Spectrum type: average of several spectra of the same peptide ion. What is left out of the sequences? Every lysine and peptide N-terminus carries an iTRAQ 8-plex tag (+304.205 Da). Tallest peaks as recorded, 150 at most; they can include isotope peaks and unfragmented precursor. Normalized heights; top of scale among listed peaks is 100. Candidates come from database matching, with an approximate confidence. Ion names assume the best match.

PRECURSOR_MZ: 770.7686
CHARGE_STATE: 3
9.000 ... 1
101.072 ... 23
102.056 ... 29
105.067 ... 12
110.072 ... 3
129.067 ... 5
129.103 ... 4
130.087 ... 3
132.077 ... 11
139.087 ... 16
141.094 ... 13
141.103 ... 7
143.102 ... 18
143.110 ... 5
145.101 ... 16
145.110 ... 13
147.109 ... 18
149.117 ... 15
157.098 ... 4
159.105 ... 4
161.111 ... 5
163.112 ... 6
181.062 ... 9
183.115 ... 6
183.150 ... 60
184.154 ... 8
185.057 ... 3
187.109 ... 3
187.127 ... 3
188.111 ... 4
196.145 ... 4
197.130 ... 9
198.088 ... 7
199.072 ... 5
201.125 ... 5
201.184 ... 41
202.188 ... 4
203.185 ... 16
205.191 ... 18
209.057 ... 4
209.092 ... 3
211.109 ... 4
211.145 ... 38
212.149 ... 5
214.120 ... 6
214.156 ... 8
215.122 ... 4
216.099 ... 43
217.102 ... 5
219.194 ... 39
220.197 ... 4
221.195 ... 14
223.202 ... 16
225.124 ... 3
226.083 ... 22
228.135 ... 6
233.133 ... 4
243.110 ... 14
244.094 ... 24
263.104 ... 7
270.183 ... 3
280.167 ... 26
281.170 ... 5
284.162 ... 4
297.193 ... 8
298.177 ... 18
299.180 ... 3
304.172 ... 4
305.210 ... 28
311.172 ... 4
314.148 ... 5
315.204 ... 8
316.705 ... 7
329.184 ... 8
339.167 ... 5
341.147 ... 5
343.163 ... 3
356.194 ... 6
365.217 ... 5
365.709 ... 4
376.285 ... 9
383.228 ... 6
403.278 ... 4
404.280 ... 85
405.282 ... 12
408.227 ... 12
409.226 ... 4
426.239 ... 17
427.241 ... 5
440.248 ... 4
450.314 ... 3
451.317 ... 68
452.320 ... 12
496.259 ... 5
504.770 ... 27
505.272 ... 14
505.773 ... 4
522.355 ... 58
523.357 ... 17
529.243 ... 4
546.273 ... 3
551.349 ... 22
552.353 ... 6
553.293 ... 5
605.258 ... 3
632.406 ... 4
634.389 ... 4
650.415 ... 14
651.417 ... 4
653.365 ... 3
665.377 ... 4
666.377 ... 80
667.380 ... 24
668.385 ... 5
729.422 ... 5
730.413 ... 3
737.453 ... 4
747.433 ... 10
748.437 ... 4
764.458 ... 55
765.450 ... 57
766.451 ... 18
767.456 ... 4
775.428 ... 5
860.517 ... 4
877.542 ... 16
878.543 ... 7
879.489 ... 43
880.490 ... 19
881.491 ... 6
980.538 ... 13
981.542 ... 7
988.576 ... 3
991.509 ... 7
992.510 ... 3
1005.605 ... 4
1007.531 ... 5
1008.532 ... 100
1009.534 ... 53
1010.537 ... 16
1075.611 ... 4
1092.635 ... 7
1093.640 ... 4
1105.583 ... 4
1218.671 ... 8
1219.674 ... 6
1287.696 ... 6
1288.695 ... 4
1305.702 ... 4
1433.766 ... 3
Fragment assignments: 101.072 [Imm-Q], 102.056 [Imm-E], 183.115 [internal LS-H2O], 183.150 [internal PL-CO], 184.154 [internal PL-CO iso1], 198.088 [internal SQ-H2O], 201.125 [internal LS], 211.145 [internal PL], 212.149 [internal PL iso1], 214.120 [internal VN], 216.099 [internal SQ], 217.102 [internal SQ iso1], 226.083 [internal NE-H2O], 228.135 [internal IN], 243.110 [internal NQ], 244.094 [internal NE], 263.104 [internal FD], 280.167 [internal PLS-H2O], 281.170 [internal PLS-H2O iso1], 298.177 [internal PLS], 299.180 [internal PLS iso1], 305.210 [cleaved tag], 311.172 [internal LSQ-H2O], 314.148 [internal NQA], 329.184 [internal LSQ], 341.147 [internal NEP], 343.163 [internal VNE], 356.194 [internal QIN], 376.285 [a1], 404.280 [b1], 405.282 [b1 iso1], 426.239 [internal PLSQ], 427.241 [internal PLSQ iso1], 451.317 [y1], 452.320 [y1 iso1], 522.355 [y2], 523.357 [y2 iso1], 551.349 [b2], 552.353 [b2 iso1], 632.406 [y3-H2O], 650.415 [y3], 651.417 [y3 iso1], 653.365 [internal PLSQIN], 666.377 [b3], 667.380 [b3 iso1], 668.385 [b3 iso2], 737.453 [a4], 747.433 [b4-H2O], 748.437 [b4-H2O iso1], 764.458 [y4], 765.450 [b4], 766.451 [b4 iso1], 767.456 [b4 iso2], 860.517 [y5-NH3], 877.542 [y5], 878.543 [y5 iso1], 879.489 [b5], 880.490 [b5 iso1], 881.491 [b5 iso2], 980.538 [a6], 981.542 [a6 iso1], 988.576 [y6-NH3], 991.509 [b6-NH3], 992.510 [b6-NH3 iso1], 1005.605 [y6], 1008.532 [b6], 1009.534 [b6 iso1], 1010.537 [b6 iso2], 1075.611 [y7-NH3], 1092.635 [y7], 1093.640 [y7 iso1], 1105.583 [b7], 1218.671 [b8], 1219.674 [b8 iso1], 1287.696 [b9-H2O], 1288.695 [b9-H2O iso1], 1305.702 [b9], 1433.766 [b10]
Peptide: VFDVNEPLSQINQAK (confidence 0.99)
Mods: only the fixed ones; Elemental formula: C89[13C]14H168N26[15N]2O31; Calculated monoisotopic mass: 2309.2841 Da; Matched intensity: 70%; Protein match: Putative monooxygenase YdhR (ydhR, P0ACX3); Species: Escherichia coli; Order not fixed by the main ion series: none

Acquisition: The sample is from Escherichia coli. Fragmentation mode: HCD.